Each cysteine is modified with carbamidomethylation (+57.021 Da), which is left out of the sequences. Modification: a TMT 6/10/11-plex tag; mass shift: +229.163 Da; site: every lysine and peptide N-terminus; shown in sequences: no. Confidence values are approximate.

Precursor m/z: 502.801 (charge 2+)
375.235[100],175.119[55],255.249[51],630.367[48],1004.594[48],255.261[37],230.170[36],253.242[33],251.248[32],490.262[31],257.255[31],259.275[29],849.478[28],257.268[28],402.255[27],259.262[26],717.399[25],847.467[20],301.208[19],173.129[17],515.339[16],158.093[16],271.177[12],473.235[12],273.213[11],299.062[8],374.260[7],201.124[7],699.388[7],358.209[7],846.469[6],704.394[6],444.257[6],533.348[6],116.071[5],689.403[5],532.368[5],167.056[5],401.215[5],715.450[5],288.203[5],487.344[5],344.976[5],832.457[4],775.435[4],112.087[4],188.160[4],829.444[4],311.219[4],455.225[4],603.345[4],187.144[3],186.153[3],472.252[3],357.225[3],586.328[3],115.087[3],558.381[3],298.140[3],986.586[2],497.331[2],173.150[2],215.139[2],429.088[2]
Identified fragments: {"y(1) +R": 175.12, "y(2) +L": 288.20, "y(3) +S": 375.24, "y(4) +N[+0.9840]": 490.26, "y(5) +L": 603.35, "y(6) +T": 704.39, "b(1) +A": 301.21, "b(2) +T": 402.26, "b(3) +L": 515.34, "b(4) +N[+0.9840]": 630.37, "b(5) +S": 717.40, "y(1)-NH3": 158.09, "y(2)-NH3": 271.18, "y(3)-H2O": 357.23, "y(3)-NH3": 358.21, "y(4)-H2O": 472.25, "y(4)-NH3": 473.24, "b(3)-H2O": 497.33, "b(5)-H2O": 699.39, "a(1)": 273.21, "a(2)": 374.26, "a(3)": 487.34, "a(5)": 689.40, "prec": 1004.59, "int SL-CO": 173.13, "int TL-CO": 187.14, "int SL": 201.12, "int TL": 215.14, "immonium R-NH3": 112.09, "intact tag": 230.17}
Assignment: ATLN[+0.9840]SLR
Assignment confidence: confident
Chemical formula: C40[13C]4H78N11[15N]O14
Share of listed intensity explained: 57%
Backbone bonds with an ion: 6 of 6
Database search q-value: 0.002
Protein: Large ribosomal subunit protein eL28 (A0A3Q2DKE8)
Residues: 88-94
Observed mass: 1003.587 Da
Residues the ladder does not order: none

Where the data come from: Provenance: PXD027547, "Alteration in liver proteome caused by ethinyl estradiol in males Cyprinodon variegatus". Organism(s): Cyprinodon variegatus. Sample details: run type: fraction series; material: liver; sex: male; TMT mix: 5 ethinyl estradiol 100 ng/L pools and 5 solvent control (DMSO) pools; time: 7 days exposure. Enzymatic digestion was performed using trypsin. The measurements were made on LTQ Orbitrap Elite.